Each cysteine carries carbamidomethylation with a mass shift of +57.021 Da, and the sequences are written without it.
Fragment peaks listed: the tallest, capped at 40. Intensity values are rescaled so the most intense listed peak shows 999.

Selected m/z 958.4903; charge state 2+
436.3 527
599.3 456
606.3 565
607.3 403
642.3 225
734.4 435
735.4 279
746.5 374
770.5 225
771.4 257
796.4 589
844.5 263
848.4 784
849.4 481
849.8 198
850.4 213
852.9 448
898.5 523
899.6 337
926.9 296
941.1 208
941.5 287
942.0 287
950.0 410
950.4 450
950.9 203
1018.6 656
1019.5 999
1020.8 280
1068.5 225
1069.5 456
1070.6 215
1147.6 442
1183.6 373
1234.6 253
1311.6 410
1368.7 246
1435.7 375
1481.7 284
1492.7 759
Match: IVIVGCGAQGLNQGLNM[Oxidation]R (99%)
Chemical formula: C79H138N26O25S2; Calculated mass: 1914.9768 Da; Bond coverage: 8 of 17; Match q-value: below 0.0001; Stretches of unproven order: I1-V4, G5-C6, G7-A8, G10-L11, G14-L15, N16-R18
Peak assignments:
436.3 527 y3+
599.3 456 unassigned
606.3 565 y5+
607.3 403 unassigned
642.3 225 b6+
734.4 435 y6+
735.4 279 unassigned
746.5 374 y14++
770.5 225 b8+
771.4 257 unassigned
796.4 589 unassigned
844.5 263 unassigned
848.4 784 y7+
849.4 481 y7+ M+1
849.8 198 unassigned
850.4 213 unassigned
852.9 448 unassigned
898.5 523 b9+
899.6 337 b9+ M+1
926.9 296 unassigned
941.1 208 unassigned
941.5 287 unassigned
942.0 287 unassigned
950.0 410 unassigned
950.4 450 unassigned
950.9 203 unassigned
1018.6 656 y9+
1019.5 999 unassigned
1020.8 280 unassigned
1068.5 225 b11+
1069.5 456 unassigned
1070.6 215 unassigned
1147.6 442 unassigned
1183.6 373 unassigned
1234.6 253 unassigned
1311.6 410 unassigned
1368.7 246 unassigned
1435.7 375 unassigned
1481.7 284 unassigned
1492.7 759 unassigned

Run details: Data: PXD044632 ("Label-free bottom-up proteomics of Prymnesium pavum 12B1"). Sample from Prymnesium parvum. Conditions of this sample: strain: 12B1; material: lyophilized cell pellet; extract: tryptic peptides (urea/SDS lysate). The proteins had been digested by trypsin. Note that the data were acquired on Orbitrap Fusion with CID fragmentation. Low-resolution MS/MS; allow 0.5 m/z on fragment masses.